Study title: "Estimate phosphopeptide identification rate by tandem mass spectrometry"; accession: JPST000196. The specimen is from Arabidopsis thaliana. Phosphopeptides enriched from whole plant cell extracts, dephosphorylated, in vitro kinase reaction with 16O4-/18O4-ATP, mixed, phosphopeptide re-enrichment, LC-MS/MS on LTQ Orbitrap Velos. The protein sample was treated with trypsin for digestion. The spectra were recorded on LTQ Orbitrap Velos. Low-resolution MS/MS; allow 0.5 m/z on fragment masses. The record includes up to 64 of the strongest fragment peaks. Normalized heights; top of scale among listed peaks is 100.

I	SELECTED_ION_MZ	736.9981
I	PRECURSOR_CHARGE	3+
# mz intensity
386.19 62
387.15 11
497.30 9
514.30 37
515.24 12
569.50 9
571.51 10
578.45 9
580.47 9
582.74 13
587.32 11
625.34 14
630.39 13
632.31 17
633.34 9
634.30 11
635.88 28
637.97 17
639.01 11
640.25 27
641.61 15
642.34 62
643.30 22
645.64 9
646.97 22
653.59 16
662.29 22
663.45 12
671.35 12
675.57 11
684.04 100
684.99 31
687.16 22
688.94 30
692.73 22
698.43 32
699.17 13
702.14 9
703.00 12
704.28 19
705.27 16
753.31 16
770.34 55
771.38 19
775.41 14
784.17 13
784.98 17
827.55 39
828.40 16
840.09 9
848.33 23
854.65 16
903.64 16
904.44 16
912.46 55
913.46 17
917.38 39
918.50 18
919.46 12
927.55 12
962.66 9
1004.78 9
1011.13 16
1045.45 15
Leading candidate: TSS(ph)SLSHQQQQFQQQPNR
Estimated confidence: about even, 40%
Other candidates: TSSS(ph)LSHQQQQFQQQPNR (less likely, 25%); TS(ph)SSLSHQQQQFQQQPNR (less likely, 15%); T(ph)SSSLSHQQQQFQQQPNR (less likely, 10%)
Fragment annotation, taking the likeliest candidate: 642.34 (y(5)), 386.19 (y(3)), 912.46 (b(15)++), 770.34 (y(6)), 827.55 (y(13)++), 917.38 (y(7)), 514.30 (y(4)), 848.33 (b(14)++), 646.97 (b(11)++), 771.38 (y(6) isotope), 918.50 (y(7) isotope), 1011.13 (y(16)++), 753.31 (y(6)-NH3), 1045.45 (y(8)), 784.17 (y(12)++ or b(13)++), 582.74 (b(10)++), 927.55 (y(15)++), 515.24 (y(4) isotope), 671.35 (b(12)-H3PO4++), 387.15 (y(3) isotope), 587.32 (y(9)++)